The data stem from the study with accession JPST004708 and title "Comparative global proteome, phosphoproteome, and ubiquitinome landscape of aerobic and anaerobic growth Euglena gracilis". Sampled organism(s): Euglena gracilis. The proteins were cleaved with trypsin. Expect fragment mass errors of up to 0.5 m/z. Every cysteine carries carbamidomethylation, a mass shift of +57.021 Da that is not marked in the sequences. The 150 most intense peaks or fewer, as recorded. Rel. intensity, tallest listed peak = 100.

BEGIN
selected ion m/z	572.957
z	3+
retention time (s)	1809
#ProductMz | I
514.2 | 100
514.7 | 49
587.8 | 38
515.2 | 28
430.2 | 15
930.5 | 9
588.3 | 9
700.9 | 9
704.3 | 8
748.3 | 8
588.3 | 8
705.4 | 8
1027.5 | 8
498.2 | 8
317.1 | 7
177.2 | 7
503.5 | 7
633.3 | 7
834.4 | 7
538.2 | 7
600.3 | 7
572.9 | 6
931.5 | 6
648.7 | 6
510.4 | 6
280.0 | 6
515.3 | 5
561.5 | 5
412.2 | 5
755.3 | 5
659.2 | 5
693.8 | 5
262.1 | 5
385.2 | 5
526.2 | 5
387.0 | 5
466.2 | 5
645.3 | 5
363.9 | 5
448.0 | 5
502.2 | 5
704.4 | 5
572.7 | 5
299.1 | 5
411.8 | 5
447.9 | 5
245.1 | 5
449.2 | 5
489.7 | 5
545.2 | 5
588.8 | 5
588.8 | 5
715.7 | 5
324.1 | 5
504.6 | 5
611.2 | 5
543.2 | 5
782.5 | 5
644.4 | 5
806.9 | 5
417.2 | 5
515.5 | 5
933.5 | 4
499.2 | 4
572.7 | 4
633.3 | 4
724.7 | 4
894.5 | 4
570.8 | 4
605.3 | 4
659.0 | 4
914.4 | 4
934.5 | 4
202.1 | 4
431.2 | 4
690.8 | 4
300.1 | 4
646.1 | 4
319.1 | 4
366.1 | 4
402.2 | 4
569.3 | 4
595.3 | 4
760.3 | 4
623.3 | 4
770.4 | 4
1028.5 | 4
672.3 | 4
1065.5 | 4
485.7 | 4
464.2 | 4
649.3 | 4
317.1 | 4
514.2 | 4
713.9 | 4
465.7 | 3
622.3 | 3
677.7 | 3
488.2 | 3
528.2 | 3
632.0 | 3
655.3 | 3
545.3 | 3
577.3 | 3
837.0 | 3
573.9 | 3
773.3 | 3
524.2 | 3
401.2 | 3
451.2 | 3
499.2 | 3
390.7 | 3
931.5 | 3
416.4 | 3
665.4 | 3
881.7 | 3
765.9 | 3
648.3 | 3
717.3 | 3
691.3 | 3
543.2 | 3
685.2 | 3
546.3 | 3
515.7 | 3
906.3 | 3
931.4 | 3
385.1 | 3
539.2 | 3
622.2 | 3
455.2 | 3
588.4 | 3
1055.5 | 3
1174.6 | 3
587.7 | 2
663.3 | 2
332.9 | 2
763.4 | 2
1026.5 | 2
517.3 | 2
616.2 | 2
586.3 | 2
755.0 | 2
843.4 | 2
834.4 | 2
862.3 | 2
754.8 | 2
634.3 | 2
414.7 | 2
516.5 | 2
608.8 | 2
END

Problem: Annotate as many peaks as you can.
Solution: [(633.3, "y4"), (704.3, "y5"), (930.5, "y7"), (1027.5, "y8"), (514.2, "y8²⁺"), (1174.6, "y9"), (587.8, "y9²⁺"), (700.9, "y11²⁺"), (317.1, "b3"), (430.2, "b4"), (543.2, "b5"), (431.2, "b4 M+1"), (634.3, "y4 M+1"), (931.4, "y7 M+1"), (1028.5, "y8 M+1")]

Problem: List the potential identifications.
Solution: DSNLLFPPEASEK(+114.04)R [99%]

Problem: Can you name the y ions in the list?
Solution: y4, y5, y7, y8, y9 and y11.

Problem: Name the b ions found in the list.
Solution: b3, b4 and b5.